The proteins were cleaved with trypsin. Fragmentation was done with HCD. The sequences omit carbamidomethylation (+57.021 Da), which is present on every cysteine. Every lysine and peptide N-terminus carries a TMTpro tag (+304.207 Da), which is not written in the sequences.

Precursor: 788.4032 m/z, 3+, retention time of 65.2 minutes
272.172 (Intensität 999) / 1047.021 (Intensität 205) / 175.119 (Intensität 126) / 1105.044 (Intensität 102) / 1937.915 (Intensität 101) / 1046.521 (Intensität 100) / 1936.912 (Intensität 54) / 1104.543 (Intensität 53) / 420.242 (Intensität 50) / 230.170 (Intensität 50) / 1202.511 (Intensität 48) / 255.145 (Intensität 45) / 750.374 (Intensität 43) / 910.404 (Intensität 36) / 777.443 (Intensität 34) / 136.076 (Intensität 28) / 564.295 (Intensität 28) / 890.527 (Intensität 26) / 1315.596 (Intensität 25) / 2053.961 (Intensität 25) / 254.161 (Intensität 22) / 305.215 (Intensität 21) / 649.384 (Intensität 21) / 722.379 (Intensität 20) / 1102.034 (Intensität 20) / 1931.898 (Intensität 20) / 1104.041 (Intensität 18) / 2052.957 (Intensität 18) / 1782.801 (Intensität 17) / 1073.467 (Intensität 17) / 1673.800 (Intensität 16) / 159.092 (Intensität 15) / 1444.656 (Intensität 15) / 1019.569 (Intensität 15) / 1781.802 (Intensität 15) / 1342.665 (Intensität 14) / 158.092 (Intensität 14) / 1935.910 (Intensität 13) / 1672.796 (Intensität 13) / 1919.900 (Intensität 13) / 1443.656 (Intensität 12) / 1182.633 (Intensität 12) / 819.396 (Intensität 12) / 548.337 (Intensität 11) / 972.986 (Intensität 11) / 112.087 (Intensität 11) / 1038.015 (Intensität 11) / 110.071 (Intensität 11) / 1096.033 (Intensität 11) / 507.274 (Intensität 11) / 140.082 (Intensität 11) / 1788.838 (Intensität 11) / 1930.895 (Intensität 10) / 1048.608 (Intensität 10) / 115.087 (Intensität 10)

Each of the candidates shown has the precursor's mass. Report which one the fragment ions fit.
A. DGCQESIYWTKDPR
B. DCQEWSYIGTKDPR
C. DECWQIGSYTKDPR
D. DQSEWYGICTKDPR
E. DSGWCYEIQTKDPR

Choice E, DSGWCYEIQTKDPR. Ion matches (b and y): 5 for A, 5 for B, 5 for C, 5 for D and 13 for E.

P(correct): 99%
Fragment annotation: 272.172 is y_2, 1047.021 is b_12 2+ isotope, 175.119 is y_1, 1046.521 is b_12 2+, 420.242 is b_1, 1202.511 is b_7, 255.145 is y_2-NH3, 750.374 is b_4, 910.404 is b_5, 777.443 is QTKD internal, 136.076 is imm(Y), 564.295 is b_3, 1315.596 is b_8, 254.161 is y_2-H2O, 305.215 is intact tag, 649.384 is TKD internal, 722.379 is a_4, 1073.467 is b_6, 159.092 is imm(W), 1444.656 is b_9 isotope, 158.092 is y_1-NH3, 1443.656 is b_9, 548.337 is KD internal, 112.087 is imm(R-NH3), 1038.015 is b_12-NH3 2+, 507.274 is b_2, 1048.608 is y_6